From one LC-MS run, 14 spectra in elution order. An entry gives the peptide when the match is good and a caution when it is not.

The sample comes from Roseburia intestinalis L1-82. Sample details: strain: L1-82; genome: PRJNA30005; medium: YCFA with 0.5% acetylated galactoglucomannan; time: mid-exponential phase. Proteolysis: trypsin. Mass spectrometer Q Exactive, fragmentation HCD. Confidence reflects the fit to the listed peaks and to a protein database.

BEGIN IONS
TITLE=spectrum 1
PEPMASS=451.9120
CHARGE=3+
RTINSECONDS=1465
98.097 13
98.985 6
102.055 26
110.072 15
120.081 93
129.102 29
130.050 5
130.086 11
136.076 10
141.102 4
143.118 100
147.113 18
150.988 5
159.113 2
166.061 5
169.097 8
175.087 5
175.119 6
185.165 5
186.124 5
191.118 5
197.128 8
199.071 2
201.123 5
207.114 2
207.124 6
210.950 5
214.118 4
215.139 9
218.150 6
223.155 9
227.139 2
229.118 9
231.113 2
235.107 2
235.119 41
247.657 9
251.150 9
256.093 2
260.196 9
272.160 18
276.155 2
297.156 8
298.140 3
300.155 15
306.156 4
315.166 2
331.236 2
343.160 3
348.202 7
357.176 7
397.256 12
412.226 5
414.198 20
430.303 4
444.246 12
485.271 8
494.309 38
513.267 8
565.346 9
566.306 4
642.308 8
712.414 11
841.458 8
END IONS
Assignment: [Carbamidomethyl]-LEGGVEFAPHIK
Chance of being right: 70%
Also possible: -
Neutral mass: 1352.714 Da
Fragment matches: 102.055 -> imm E; 110.072 -> imm H; 120.081 -> imm F; 129.102 -> y1-H2O+; 130.086 -> y1-NH3+; 141.102 -> internal AP-CO; 143.118 -> a1+; 147.113 -> y1+; 169.097 -> internal AP; 201.123 -> internal VE-CO; 207.124 -> internal PH-CO; 214.118 -> internal GGV; 223.155 -> internal HI-CO; 229.118 -> internal VE; 235.119 -> internal PH; 247.657 -> y4++; 251.150 -> internal HI; 260.196 -> y2+; 272.160 -> a2+; 300.155 -> b2+; 306.156 -> internal APH; 343.160 -> internal EGGV; 348.202 -> internal PHI; 357.176 -> b3+; 397.256 -> y3+; 412.226 -> y7-H2O++; 414.198 -> b4+; 485.271 -> a5+; 494.309 -> y4+; 513.267 -> b5+; 565.346 -> y5+; 642.308 -> b6+; 712.414 -> y6+; 841.458 -> y7+

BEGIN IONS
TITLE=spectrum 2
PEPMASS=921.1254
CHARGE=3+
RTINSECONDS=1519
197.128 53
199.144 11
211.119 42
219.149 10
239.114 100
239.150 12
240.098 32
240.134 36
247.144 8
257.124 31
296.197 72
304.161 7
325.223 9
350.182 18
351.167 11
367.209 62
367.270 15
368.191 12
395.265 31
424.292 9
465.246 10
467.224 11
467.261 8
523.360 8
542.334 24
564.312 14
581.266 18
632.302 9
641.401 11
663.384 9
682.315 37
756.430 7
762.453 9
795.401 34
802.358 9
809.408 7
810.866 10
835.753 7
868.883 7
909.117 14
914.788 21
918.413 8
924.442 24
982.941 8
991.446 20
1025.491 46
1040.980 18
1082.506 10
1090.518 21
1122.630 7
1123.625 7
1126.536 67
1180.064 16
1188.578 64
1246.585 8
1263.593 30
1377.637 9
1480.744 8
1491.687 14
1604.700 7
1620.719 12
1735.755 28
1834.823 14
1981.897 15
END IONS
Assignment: QQKPVVVFVDENNHTTEITNYER picked at isotope +1
Chance of being right: 99%
Also possible: -
Formula: C120H186N34O41; Calculated mass: 2759.3515 Da; Organism: Roseburia intestinalis; Neutral mass: 2760.354 Da (M+1 peak)
Fragment matches: 197.128 -> internal PV; 199.144 -> internal VV; 219.149 -> internal VF-CO; 239.114 -> b2-H2O+; 240.098 -> b2-NH3+; 247.144 -> internal VF; 257.124 -> b2+; 296.197 -> internal PVV; 304.161 -> y2+; 325.223 -> internal KPV; 367.209 -> b3-H2O+; 368.191 -> b3-NH3+; 395.265 -> internal PVVV; 424.292 -> internal KPVV; 465.246 -> b4-NH3+; 467.224 -> y3+; 542.334 -> internal PVVVF; 564.312 -> b5-NH3+; 581.266 -> y4+; 632.302 -> y10++; 641.401 -> internal PVVVFV; 663.384 -> b6-NH3+; 682.315 -> y5+; 762.453 -> b7-NH3+; 795.401 -> y6+; 802.358 -> y13-NH3++; 809.408 -> b14-NH3++; 810.866 -> y13++; 914.788 -> prec-H2O+++; 924.442 -> y7+; 982.941 -> y16-NH3++; 991.446 -> y16++; 1025.491 -> y8+; 1040.980 -> y17++; 1090.518 -> y18++; 1122.630 -> b10-H2O+; 1123.625 -> b10-H2O+ isotope; 1126.536 -> y9+; 1180.064 -> y20-NH3++; 1188.578 -> y20++; 1263.593 -> y10+; 1377.637 -> y11+; 1480.744 -> b13-NH3+; 1491.687 -> y12+; 1620.719 -> y13+; 1735.755 -> y14+; 1834.823 -> y15+; 1981.897 -> y16+

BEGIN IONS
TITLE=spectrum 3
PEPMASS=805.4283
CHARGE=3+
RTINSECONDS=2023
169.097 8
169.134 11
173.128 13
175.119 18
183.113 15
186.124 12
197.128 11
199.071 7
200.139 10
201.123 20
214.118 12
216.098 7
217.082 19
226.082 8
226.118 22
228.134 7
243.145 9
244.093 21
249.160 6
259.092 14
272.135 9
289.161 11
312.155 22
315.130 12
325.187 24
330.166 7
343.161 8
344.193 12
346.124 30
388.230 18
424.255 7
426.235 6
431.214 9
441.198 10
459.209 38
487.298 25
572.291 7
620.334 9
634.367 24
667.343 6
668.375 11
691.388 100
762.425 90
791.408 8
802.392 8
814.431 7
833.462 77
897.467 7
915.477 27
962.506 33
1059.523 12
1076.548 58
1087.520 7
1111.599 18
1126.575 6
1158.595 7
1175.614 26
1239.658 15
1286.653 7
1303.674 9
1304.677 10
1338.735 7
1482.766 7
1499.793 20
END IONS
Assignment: ISEEIGK[Carbamidomethyl]TPVQVNEAAGFVVNR
Chance of being right: 75%
Also possible: -
Neutral mass: 2413.263 Da
Fragment matches: 169.134 -> internal PV-CO; 173.128 -> a2+; 175.119 -> y1+; 183.113 -> b2-H2O+; 186.124 -> internal VN-CO; 197.128 -> internal PV; 199.071 -> internal SE-H2O; 200.139 -> internal VQ-CO; 201.123 -> b2+; 214.118 -> internal VN; 216.098 -> internal NE-CO; 217.082 -> internal SE; 226.082 -> internal NE-H2O; 228.134 -> internal VQ; 243.145 -> internal GK[Carbamidomethyl]; 244.093 -> internal NE; 259.092 -> internal EE; 272.135 -> y2-NH3+; 289.161 -> y2+; 312.155 -> b3-H2O+; 315.130 -> internal NEA; 325.187 -> internal PVQ; 330.166 -> b3+; 343.161 -> internal VNE; 344.193 -> internal GK[Carbamidomethyl]T; 346.124 -> internal SEE; 388.230 -> y3+; 424.255 -> internal PVQV; 426.235 -> internal TPVQ; 431.214 -> a4+; 441.198 -> b4-H2O+; 459.209 -> b4+; 487.298 -> y4+; 572.291 -> b5+; 620.334 -> b11++; 634.367 -> y5+; 667.343 -> internal PVQVNE; 691.388 -> y6+; 762.425 -> y7+; 791.408 -> b14++; 814.431 -> b7+; 833.462 -> y8+; 897.467 -> b8-H2O+; 915.477 -> b8+; 962.506 -> y9+; 1059.523 -> y10-NH3+; 1076.548 -> y10+; 1111.599 -> b10+; 1158.595 -> y11-NH3+; 1175.614 -> y11+; 1239.658 -> b11+; 1286.653 -> y12-NH3+; 1303.674 -> y12+; 1304.677 -> y12+ isotope; 1338.735 -> b12+; 1482.766 -> y14-NH3+; 1499.793 -> y14+

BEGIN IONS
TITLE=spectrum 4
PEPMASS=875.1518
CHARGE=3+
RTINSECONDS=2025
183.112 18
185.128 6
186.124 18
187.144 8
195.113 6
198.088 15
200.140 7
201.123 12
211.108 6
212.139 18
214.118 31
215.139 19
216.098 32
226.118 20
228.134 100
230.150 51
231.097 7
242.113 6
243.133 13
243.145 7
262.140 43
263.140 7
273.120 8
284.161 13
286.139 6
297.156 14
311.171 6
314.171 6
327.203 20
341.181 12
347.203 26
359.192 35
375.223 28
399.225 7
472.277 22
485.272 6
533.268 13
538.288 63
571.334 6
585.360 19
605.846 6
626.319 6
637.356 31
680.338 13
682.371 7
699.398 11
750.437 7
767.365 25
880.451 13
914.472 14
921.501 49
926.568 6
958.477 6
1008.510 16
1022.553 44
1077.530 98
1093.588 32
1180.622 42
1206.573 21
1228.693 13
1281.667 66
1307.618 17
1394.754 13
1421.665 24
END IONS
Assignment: TKELLNKVNTSITSATGNIVYLDK picked at isotope +1
Chance of being right: 99%
Also possible: -
Formula: C115H196N30O39; Calculated mass: 2621.4276 Da; Neutral mass: 2622.434 Da (M+1 peak)
Fragment matches: 183.112 -> internal SI-H2O; 186.124 -> internal VN-CO; 187.144 -> internal IT-CO; 198.088 -> internal NT-H2O; 200.140 -> internal LN-CO; 201.123 -> internal SI; 212.139 -> b2-H2O+; 214.118 -> internal VN; 215.139 -> internal IT; 216.098 -> internal NT; 228.134 -> internal LN; 230.150 -> b2+; 243.133 -> internal EL; 243.145 -> internal NK; 262.140 -> y2+; 263.140 -> internal VY; 273.120 -> internal TGN; 327.203 -> internal NIV; 341.181 -> b3-H2O+; 359.192 -> b3+; 375.223 -> y3+; 472.277 -> b4+; 538.288 -> y4+; 571.334 -> b10++; 585.360 -> b5+; 605.846 -> b11-H2O++; 637.356 -> y5+; 682.371 -> b6-NH3+; 699.398 -> b6+; 750.437 -> y6+; 921.501 -> y8+; 926.568 -> b8+; 1022.553 -> y9+; 1093.588 -> y10+; 1180.622 -> y11+; 1228.693 -> b11+; 1281.667 -> y12+; 1394.754 -> y13+

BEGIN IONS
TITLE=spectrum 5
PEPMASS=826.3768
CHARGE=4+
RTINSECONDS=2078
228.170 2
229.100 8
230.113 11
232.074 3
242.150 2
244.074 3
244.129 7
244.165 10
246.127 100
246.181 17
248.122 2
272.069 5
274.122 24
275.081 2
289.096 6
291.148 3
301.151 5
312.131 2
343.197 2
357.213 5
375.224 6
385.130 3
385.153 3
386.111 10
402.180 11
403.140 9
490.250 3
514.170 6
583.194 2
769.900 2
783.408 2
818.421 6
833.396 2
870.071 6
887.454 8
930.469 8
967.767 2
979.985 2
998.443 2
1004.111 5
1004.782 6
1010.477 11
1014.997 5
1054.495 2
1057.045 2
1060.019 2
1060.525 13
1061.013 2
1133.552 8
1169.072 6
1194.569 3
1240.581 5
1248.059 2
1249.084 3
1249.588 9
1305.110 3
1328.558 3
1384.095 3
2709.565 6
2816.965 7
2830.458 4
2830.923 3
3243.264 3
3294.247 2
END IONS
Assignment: C[Carbamidomethyl]IQC[Carbamidomethyl]NQC[Carbamidomethyl]AFVC[Carbamidomethyl]SHATIRPFMLSEDEVK picked at isotope +2
Chance of being right: 90%
Also possible: C[Carbamidomethyl]IQC[Carbamidomethyl]N[Deamidated]QC[Carbamidomethyl]AFVC[Carbamidomethyl]SHATIRPFMLSEDEVK picked at isotope +1 - 5%
Formula: C138H218N40O44S5; Calculated mass: 3299.4654 Da; Organism: Roseburia intestinalis; Neutral mass: 3301.478 Da (M+2 peak)
Fragment matches under the best match: 228.170 -> y2-H2O+; 232.074 -> internal C[Carbamidomethyl]A; 242.150 -> internal IQ; 246.127 -> a2+; 246.181 -> y2+; 274.122 -> b2+; 275.081 -> internal C[Carbamidomethyl]N; 289.096 -> internal QC[Carbamidomethyl]; 357.213 -> y3-H2O+; 375.224 -> y3+; 385.130 -> internal C[Carbamidomethyl]SH; 385.153 -> b3-NH3+; 402.180 -> b3+; 403.140 -> internal QC[Carbamidomethyl]N; 490.250 -> y4+; 818.421 -> y14++; 930.469 -> y16++; 1010.477 -> y17++; 1060.019 -> y18++; 1060.525 -> y18++ isotope; 1133.552 -> y19++; 1169.072 -> y20++; 1194.569 -> y10+; 1240.581 -> y21-NH3++; 1249.084 -> y21++; 1249.588 -> y21++ isotope

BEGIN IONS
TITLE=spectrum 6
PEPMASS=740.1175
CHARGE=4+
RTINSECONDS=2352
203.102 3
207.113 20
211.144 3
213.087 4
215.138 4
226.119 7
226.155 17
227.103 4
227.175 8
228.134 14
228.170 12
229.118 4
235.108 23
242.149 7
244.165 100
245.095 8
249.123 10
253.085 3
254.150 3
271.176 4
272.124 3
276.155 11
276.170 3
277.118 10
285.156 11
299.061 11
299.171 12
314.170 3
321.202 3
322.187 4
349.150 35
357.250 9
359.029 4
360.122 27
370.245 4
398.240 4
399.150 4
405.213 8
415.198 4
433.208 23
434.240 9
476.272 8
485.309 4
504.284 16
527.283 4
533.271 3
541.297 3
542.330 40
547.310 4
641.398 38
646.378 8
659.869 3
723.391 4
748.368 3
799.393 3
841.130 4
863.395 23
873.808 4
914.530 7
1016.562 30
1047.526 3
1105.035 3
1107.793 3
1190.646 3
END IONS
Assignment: VKFEPM[Oxidation]DPN[Deamidated]GEETFKFESSVVGGAIPK picked at isotope +1
Chance of being right: 90%
Also possible: -
Formula: C133H202N30O44S; Calculated mass: 2955.4212 Da; Organism: Roseburia intestinalis; Neutral mass: 2956.441 Da (M+1 peak)
Fragment matches: 211.144 -> b2-NH3+; 226.155 -> y2-H2O+; 228.170 -> b2+; 242.149 -> internal GAI; 244.165 -> y2+; 285.156 -> internal VGGA; 299.171 -> internal GGAI; 321.202 -> y7++; 357.250 -> y3+; 360.122 -> internal PM[Oxidation]D; 399.150 -> internal PN[Deamidated]GE; 405.213 -> internal KFE; 485.309 -> y5+; 504.284 -> b4+; 542.330 -> y6+; 641.398 -> y7+; 659.869 -> y13++; 748.368 -> b6+; 799.393 -> b7-CH4SO+; 863.395 -> b7+; 914.530 -> y10+; 1047.526 -> y20++; 1105.035 -> y21++; 1190.646 -> y12+

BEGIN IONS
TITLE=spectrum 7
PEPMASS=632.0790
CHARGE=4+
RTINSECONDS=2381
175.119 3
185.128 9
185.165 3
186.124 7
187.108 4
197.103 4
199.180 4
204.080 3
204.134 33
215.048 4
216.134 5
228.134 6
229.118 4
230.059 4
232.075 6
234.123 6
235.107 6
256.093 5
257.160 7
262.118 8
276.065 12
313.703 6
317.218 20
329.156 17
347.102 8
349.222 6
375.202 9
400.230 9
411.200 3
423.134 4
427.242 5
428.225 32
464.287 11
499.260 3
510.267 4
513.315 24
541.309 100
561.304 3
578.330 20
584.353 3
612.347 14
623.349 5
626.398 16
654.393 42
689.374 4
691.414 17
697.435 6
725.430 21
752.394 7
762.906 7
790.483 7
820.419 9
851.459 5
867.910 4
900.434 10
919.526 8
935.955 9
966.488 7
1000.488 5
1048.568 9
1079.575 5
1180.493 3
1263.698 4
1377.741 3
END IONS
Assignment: GRDVIIAC[Carbamidomethyl]DFNSKEEVINFLGK picked at isotope +1
Chance of being right: 99%
Also possible: -
Formula: C111H178N30O35S; Calculated mass: 2523.2792 Da; Organism: Roseburia intestinalis; Neutral mass: 2524.287 Da (M+1 peak)
Fragment matches: 185.128 -> internal IA; 186.124 -> y2-H2O+; 187.108 -> y2-NH3+; 197.103 -> b2-NH3+; 204.080 -> internal AC[Carbamidomethyl]-CO; 204.134 -> y2+; 216.134 -> internal SK; 228.134 -> internal IN; 229.118 -> internal EV; 232.075 -> internal AC[Carbamidomethyl]; 234.123 -> internal FN-CO; 262.118 -> internal FN; 276.065 -> internal C[Carbamidomethyl]D; 317.218 -> y3+; 329.156 -> b3+; 347.102 -> internal AC[Carbamidomethyl]D; 375.202 -> internal INF; 400.230 -> a4+; 411.200 -> b4-NH3+; 423.134 -> internal C[Carbamidomethyl]DF; 428.225 -> b4+; 464.287 -> y4+; 513.315 -> a5+; 541.309 -> b5+; 561.304 -> y5-NH3+; 578.330 -> y5+; 623.349 -> y11-H2O++; 626.398 -> a6+; 654.393 -> b6+; 689.374 -> y12++; 691.414 -> y6+; 697.435 -> a7+; 725.430 -> b7+; 762.906 -> y13++; 790.483 -> y7+; 820.419 -> y14++; 867.910 -> b15++; 900.434 -> y15++; 919.526 -> y8+; 935.955 -> y16++; 1000.488 -> b9+; 1048.568 -> y9+; 1263.698 -> y11+; 1377.741 -> y12+

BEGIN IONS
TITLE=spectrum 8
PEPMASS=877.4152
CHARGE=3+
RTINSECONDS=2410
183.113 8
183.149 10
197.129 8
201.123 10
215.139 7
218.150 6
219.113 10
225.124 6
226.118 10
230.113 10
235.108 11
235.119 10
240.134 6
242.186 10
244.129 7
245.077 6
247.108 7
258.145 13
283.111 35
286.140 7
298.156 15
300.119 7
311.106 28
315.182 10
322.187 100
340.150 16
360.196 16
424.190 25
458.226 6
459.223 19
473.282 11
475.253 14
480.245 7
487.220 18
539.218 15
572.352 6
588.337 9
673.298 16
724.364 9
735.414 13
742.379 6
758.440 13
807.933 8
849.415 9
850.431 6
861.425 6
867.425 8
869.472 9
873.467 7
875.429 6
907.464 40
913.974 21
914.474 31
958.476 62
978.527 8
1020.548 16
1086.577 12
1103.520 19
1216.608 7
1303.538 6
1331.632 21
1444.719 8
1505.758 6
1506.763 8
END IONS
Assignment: TGEYHSLTGNMSGC[Carbamidomethyl]LIGDYVIGQR picked at isotope +2
Chance of being right: 85%
Also possible: -
Formula: C111H174N32O38S2; Calculated mass: 2627.2108 Da; Organism: Roseburia intestinalis; Neutral mass: 2629.224 Da (M+2 peak)
Fragment matches: 360.196 -> y3+; 473.282 -> y4+; 572.352 -> y5+; 735.414 -> y6+; 850.431 -> y7+; 907.464 -> y8+; 1020.548 -> y9+

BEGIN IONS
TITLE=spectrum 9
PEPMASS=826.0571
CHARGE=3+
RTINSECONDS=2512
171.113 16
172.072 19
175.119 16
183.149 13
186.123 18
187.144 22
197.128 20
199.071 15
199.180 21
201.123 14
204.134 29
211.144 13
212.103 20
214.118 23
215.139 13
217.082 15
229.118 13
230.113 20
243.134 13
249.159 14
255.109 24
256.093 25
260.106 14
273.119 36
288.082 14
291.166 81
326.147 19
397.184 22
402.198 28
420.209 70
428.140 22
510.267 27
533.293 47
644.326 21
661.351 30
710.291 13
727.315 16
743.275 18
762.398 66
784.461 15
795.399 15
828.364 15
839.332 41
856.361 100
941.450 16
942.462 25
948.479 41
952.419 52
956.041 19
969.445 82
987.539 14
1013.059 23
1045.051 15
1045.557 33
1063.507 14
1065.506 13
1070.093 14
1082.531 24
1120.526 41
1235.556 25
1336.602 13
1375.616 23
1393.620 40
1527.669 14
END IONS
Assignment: LPNNAGC[Carbamidomethyl]EIIGTDGDWTQIESGK picked at isotope +1
Chance of being right: 99%
Also possible: -
Formula: C104H163N29O39S; Calculated mass: 2474.1384 Da; Neutral mass: 2475.149 Da (M+1 peak)
Fragment matches: 171.113 -> internal IG; 183.149 -> a2+; 186.123 -> y2-H2O+; 199.071 -> internal TD-H2O; 204.134 -> y2+; 211.144 -> b2+; 212.103 -> internal PN; 215.139 -> internal EI-CO; 217.082 -> internal TD; 230.113 -> internal TQ; 243.134 -> internal EI; 288.082 -> internal DGD; 291.166 -> y3+; 326.147 -> internal PNN; 397.184 -> internal PNNA; 402.198 -> y4-H2O+; 420.209 -> y4+; 510.267 -> b5+; 533.293 -> y5+; 644.326 -> y6-NH3+; 661.351 -> y6+; 710.291 -> b7-NH3+; 727.315 -> b7+; 762.398 -> y7+; 828.364 -> a8+; 839.332 -> b8-NH3+; 856.361 -> b8+; 941.450 -> a9+; 942.462 -> a9+ isotope; 948.479 -> y8+; 952.419 -> b9-NH3+; 969.445 -> b9+; 1063.507 -> y9+; 1065.506 -> b10-NH3+; 1082.531 -> b10+; 1120.526 -> y10+; 1235.556 -> y11+; 1336.602 -> y12+; 1375.616 -> y13-H2O+; 1393.620 -> y13+; 1527.669 -> b15+

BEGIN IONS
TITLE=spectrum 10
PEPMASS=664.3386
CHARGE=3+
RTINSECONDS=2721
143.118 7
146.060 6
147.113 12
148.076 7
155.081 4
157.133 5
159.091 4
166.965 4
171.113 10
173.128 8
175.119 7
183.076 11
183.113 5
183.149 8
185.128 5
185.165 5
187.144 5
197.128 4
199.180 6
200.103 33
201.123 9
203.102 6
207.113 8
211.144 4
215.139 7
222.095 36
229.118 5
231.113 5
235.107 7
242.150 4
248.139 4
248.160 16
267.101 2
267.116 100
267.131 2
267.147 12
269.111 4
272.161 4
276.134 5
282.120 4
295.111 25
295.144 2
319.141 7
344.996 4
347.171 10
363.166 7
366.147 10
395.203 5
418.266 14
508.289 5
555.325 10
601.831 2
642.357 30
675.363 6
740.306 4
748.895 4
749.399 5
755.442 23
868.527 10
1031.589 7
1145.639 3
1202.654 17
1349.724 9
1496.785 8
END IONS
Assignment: MYAQFFGNYLLSHGITK picked at isotope +1
Chance of being right: 99%
Also possible: -
Formula: C94H136N22O24S; Calculated mass: 1988.9819 Da; Organism: Roseburia intestinalis; Neutral mass: 1989.994 Da (M+1 peak)
Fragment matches: 143.118 -> internal GI-CO; 147.113 -> y1+; 171.113 -> internal GI; 187.144 -> internal IT-CO; 197.128 -> internal IT-H2O; 200.103 -> internal AQ; 201.123 -> y4-NH3++; 207.113 -> internal YA-CO; 215.139 -> internal IT; 235.107 -> internal YA; 248.139 -> internal QF-CO; 248.160 -> y2+; 267.116 -> a2+; 267.147 -> internal FF-CO; 272.161 -> internal GIT; 276.134 -> internal QF; 282.120 -> internal SHG; 295.111 -> b2+; 295.144 -> internal FF; 319.141 -> internal FGN; 347.171 -> internal AQF; 363.166 -> internal YAQ; 366.147 -> b3+; 395.203 -> internal LSHG; 418.266 -> y4+; 555.325 -> y5+; 601.831 -> y11++; 642.357 -> y6+; 675.363 -> y12++; 748.895 -> y13++; 749.399 -> y13++ isotope; 755.442 -> y7+; 868.527 -> y8+; 1031.589 -> y9+; 1145.639 -> y10+; 1202.654 -> y11+; 1349.724 -> y12+; 1496.785 -> y13+

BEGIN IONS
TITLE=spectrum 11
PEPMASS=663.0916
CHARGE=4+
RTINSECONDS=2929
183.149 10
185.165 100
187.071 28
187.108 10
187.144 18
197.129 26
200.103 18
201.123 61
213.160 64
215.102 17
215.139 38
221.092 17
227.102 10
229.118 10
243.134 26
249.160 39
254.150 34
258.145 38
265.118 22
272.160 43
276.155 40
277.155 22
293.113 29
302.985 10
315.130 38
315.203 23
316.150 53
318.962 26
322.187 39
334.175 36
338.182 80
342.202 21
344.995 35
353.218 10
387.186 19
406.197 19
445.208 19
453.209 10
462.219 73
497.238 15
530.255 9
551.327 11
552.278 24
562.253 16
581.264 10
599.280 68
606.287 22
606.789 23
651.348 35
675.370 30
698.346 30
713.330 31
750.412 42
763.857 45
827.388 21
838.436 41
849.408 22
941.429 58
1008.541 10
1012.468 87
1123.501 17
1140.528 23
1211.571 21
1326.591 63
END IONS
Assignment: VLEYLGYLGITVDAQANEVHGEEK picked at isotope +2
Chance of being right: 99%
Also possible: -
Formula: C118H183N29O40; Calculated mass: 2646.3177 Da; Organism: Roseburia intestinalis; Neutral mass: 2648.337 Da (M+2 peak)
Fragment matches: 185.165 -> a2+; 187.071 -> internal DA; 187.108 -> internal VD-CO; 187.144 -> internal IT-CO; 197.129 -> internal IT-H2O; 200.103 -> internal AQ; 201.123 -> internal TV; 213.160 -> b2+; 215.102 -> internal VD; 215.139 -> internal IT; 221.092 -> internal GY; 229.118 -> internal EV; 243.134 -> internal LE; 249.160 -> internal YL-CO; 254.150 -> internal GIT-H2O; 258.145 -> y2-H2O+; 265.118 -> internal EY-CO; 272.160 -> internal GIT; 276.155 -> y2+; 277.155 -> internal YL; 293.113 -> internal EY; 315.130 -> internal DAQ; 316.150 -> internal TVD; 334.175 -> internal YLG; 342.202 -> b3+; 387.186 -> y3-H2O+; 406.197 -> internal LEY; 462.219 -> y4+; 497.238 -> internal YLGY; 562.253 -> y10-NH3++; 581.264 -> y5-H2O+; 599.280 -> y5+; 606.287 -> y11++; 606.789 -> y11++ isotope; 675.370 -> b6+; 698.346 -> y6+; 713.330 -> y13++; 763.857 -> y14++; 827.388 -> y7+; 838.436 -> b7+; 941.429 -> y8+; 1008.541 -> b9+; 1012.468 -> y9+; 1123.501 -> y10-NH3+; 1140.528 -> y10+; 1211.571 -> y11+; 1326.591 -> y12+

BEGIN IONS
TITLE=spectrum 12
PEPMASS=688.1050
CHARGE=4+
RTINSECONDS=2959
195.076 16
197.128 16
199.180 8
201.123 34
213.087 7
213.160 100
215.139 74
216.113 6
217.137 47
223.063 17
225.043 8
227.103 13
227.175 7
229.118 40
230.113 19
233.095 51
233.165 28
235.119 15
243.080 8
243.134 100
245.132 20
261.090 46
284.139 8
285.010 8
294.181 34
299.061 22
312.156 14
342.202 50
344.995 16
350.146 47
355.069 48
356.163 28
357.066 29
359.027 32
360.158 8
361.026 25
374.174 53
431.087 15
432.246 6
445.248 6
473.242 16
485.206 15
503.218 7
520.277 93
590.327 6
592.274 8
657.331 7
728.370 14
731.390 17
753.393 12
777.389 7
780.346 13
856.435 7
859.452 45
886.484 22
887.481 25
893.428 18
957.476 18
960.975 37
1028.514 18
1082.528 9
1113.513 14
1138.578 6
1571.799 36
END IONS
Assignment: IVEMIEIPDHPWFLATQAHPEFK picked at isotope +1
Chance of being right: 99%
Also possible: -
Formula: C130H190N30O34S; Calculated mass: 2747.3781 Da; Neutral mass: 2748.391 Da (M+1 peak)
Fragment matches: 213.160 -> b2+; 294.181 -> y2+; 342.202 -> b3+; 350.146 -> internal PDH; 356.163 -> internal EMI-H2O; 360.158 -> internal VEM; 374.174 -> internal EMI; 445.248 -> a4+; 473.242 -> b4+; 503.218 -> internal EMIE; 520.277 -> y4+; 657.331 -> y5+; 728.370 -> y6+; 780.346 -> internal PDHPWF; 856.435 -> y7+; 957.476 -> y8+; 960.975 -> y16++; 1028.514 -> y9+; 1138.578 -> y19++; 1571.799 -> y13+

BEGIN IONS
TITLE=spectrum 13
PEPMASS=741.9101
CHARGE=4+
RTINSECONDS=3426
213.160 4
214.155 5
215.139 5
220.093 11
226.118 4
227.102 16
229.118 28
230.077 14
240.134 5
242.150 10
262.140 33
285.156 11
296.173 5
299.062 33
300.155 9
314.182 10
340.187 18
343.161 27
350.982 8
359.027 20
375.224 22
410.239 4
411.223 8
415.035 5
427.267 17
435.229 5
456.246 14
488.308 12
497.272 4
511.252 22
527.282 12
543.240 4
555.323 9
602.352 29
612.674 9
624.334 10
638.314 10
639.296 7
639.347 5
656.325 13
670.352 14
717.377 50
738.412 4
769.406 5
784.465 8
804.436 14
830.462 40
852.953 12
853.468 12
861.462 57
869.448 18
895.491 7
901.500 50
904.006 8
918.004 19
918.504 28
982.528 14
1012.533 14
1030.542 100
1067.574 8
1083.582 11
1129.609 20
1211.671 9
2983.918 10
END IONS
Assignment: GKQLGADAQLTKPEIGNLVEAIDNLIDK picked at isotope +1
Chance of being right: 99%
Also possible: -
Formula: C129H219N35O44; Calculated mass: 2962.5975 Da; Organism: Roseburia intestinalis; Neutral mass: 2963.611 Da (M+1 peak)
Fragment matches: 213.160 -> internal LV; 214.155 -> internal QL-CO; 215.139 -> internal LT; 227.102 -> internal PE; 229.118 -> internal VE; 230.077 -> internal DN; 242.150 -> internal QL; 262.140 -> y2+; 285.156 -> internal IGN; 296.173 -> b3-H2O+; 300.155 -> internal EIG; 314.182 -> b3+; 340.187 -> internal PEI; 343.161 -> internal IDN; 375.224 -> y3+; 410.239 -> b4-NH3+; 427.267 -> b4+; 435.229 -> b9++; 456.246 -> internal TKPE; 488.308 -> y4+; 511.252 -> internal PEIGN; 555.323 -> b6+; 602.352 -> y5+; 624.334 -> internal PEIGNL; 670.352 -> b7+; 717.377 -> y6+; 804.436 -> b16++; 830.462 -> y7+; 852.953 -> b17-NH3++; 861.462 -> b17++; 869.448 -> b9+; 901.500 -> y8+; 918.004 -> b18++; 918.504 -> b18++ isotope; 982.528 -> b10+; 1012.533 -> y9-H2O+; 1030.542 -> y9+; 1067.574 -> b21++; 1083.582 -> b11+; 1129.609 -> y10+; 1211.671 -> b12+

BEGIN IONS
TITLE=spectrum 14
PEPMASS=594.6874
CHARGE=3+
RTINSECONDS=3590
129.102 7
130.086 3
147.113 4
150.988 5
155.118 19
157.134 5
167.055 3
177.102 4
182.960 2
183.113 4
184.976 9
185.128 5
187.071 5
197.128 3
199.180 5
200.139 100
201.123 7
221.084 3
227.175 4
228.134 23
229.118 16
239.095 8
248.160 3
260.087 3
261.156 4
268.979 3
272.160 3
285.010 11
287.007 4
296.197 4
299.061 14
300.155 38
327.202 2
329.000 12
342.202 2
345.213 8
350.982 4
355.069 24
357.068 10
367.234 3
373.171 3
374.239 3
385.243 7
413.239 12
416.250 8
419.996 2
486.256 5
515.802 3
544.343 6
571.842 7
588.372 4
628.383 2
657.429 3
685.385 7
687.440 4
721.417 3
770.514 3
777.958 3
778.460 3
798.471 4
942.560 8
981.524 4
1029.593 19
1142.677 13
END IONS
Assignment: [Carbamidomethyl]-GIIDAILSGDILKAPTK
Chance of being right: 70%
Also possible: -
Neutral mass: 1781.040 Da
Fragment matches: 129.102 -> y1-H2O+; 130.086 -> y1-NH3+; 147.113 -> y1+; 157.134 -> internal AI-CO; 183.113 -> internal LS-H2O; 185.128 -> internal AI; 187.071 -> internal DA; 199.180 -> internal II-CO; 200.139 -> a2+; 201.123 -> internal LS; 227.175 -> internal II; 228.134 -> b2+; 229.118 -> internal ID; 248.160 -> y2+; 260.087 -> internal SGD; 300.155 -> internal IDA; 327.202 -> y3-H2O+; 342.202 -> internal IID; 345.213 -> y3+; 373.171 -> internal LSGD; 385.243 -> internal AILS; 413.239 -> internal IIDA; 416.250 -> y4+; 544.343 -> y5+; 571.842 -> y11++; 628.383 -> y12++; 657.429 -> y6+; 721.417 -> y14++; 770.514 -> y7+; 777.958 -> y15++; 778.460 -> y15++ isotope; 942.560 -> y9+; 1029.593 -> y10+; 1142.677 -> y11+